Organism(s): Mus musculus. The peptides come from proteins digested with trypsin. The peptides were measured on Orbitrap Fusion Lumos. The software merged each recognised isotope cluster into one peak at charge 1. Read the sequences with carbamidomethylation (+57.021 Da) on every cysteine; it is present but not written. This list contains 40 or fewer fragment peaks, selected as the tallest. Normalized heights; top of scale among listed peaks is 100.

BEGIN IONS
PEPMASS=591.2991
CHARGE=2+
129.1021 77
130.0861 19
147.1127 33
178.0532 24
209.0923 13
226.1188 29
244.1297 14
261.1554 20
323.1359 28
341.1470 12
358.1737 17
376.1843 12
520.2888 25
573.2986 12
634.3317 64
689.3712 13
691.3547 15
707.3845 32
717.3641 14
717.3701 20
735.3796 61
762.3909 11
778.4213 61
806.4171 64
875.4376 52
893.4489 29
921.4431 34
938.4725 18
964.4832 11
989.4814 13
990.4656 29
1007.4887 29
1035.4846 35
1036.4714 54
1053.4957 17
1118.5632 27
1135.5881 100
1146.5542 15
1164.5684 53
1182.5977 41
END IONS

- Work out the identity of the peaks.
  147.1127 is y1 +K, 261.1554 is y2 +N, 376.1843 is y3 +S[+27.9949], 520.2888 is b4, 634.3317 is b5 +N, 735.3796 is b6 +T, 806.4171 is b7 +A, 921.4431 is b8 +S[+27.9949], 1035.4846 is b9 +N, 129.1021 is y1-18, 130.0861 is y1-17, 244.1297 is y2-17, 358.1737 is y3-18, 1007.4887 is y9-18, 717.3701 is b6-18, 707.3845 is a6, 778.4213 is a7, 893.4489 is a8

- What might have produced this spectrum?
  RLSYNTAS[+27.9949]NK, probable

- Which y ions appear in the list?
  y1, y2 and y3.

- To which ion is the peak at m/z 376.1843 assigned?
  What appears at m/z 376.1843 is y3, namely the last 3 residues (SNK), charge 1+.

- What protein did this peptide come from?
  Large ribosomal subunit protein eL34 (Rpl34, Q9D1R9), residues 10 to 19.